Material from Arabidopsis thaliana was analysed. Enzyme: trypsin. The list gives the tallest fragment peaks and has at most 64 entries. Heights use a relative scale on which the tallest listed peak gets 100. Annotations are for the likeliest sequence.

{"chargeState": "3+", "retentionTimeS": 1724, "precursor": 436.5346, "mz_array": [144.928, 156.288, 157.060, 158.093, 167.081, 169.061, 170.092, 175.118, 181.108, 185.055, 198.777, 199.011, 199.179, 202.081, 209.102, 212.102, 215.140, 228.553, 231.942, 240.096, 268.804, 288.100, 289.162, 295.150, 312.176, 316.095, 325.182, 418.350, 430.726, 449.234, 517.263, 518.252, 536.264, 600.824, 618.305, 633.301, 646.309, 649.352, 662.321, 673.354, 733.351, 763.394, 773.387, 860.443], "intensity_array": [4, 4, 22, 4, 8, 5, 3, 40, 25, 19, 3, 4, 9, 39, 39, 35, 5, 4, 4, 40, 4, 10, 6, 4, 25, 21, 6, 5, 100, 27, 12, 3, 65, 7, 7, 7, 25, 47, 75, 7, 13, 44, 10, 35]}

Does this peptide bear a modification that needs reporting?
No.

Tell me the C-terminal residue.
Arginine, i.e. R.

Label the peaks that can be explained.
y1-NH3: 158.093
y1: 175.118
b2-NH3: 185.055
b2: 202.081
internal-PN: 212.102
y2-NH3: 295.150
y2: 312.176
b3-NH3: 316.095
y5^2: 325.182
y7^2: 430.726
y3: 449.234
y4-H2O: 518.252
y4: 536.264
y5: 649.352
y6: 763.394
y7: 860.443

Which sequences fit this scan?
1. SNMDPNLSHHR, probability 0.99

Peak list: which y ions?
y1, y2, y3, y4, y5, y6 and y7.

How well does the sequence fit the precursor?
The calculated m/z is 436.5352, so the error is -1.3 ppm.

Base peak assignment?
The ion y7^2 gives the peak at m/z 430.726; it corresponds to the last 7 residues (PNLSHHR), charge 2+.